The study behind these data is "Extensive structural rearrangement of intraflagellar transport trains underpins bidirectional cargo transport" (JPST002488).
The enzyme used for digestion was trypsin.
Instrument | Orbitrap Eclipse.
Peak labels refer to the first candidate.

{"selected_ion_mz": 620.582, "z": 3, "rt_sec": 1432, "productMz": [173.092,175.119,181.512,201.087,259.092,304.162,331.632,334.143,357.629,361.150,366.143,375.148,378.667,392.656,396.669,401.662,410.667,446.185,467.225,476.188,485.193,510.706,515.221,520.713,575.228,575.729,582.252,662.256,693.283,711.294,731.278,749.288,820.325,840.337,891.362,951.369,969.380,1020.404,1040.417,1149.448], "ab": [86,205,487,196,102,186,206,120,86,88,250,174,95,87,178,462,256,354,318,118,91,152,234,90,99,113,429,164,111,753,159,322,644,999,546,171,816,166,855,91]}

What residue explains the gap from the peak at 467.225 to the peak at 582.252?
Gap 115.027: aspartate (D), residue mass 115.027.

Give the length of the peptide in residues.
The peptide has 15 residues.

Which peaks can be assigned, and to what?
175.119 (y1 +R) | 304.162 (y2 +E) | 467.225 (y3 +Y) | 582.252 (y4 +D) | 711.294 (y5 +E) | 840.337 (y6 +E) | 969.380 (y7 +E) | 485.193 (y7(2+)) | 1040.417 (y8 +A) | 520.713 (y8(2+)) | 515.221 (b4) | 662.256 (b5 +M[+15.9949]) | 331.632 (b5(2+)) | 749.288 (b6 +S) | 375.148 (b6(2+)) | 820.325 (b7 +A) | 410.667 (b7(2+)) | 891.362 (b8 +A) | 446.185 (b8(2+)) | 1020.404 (b9 +E) | 510.706 (b9(2+)) | 1149.448 (b10 +E) | 575.228 (b10(2+)) | 693.283 (y5-18) | 951.369 (y7-18) | 476.188 (y7-18(2+)) | 731.278 (b6-18) | 366.143 (b6-18(2+)) | 401.662 (b7-18(2+)) | 173.092 (internal AE-28) | 201.087 (internal AE) | 259.092 (internal EE) | 575.729 (b10(2+)+i)

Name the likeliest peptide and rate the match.
DRDQM[+15.9949]SAAEEEDYER
Assignment confidence: 0.99

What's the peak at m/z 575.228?
m/z 575.228: b10(2+), the first 10 residues (DRDQMSAAEE), charge 2+.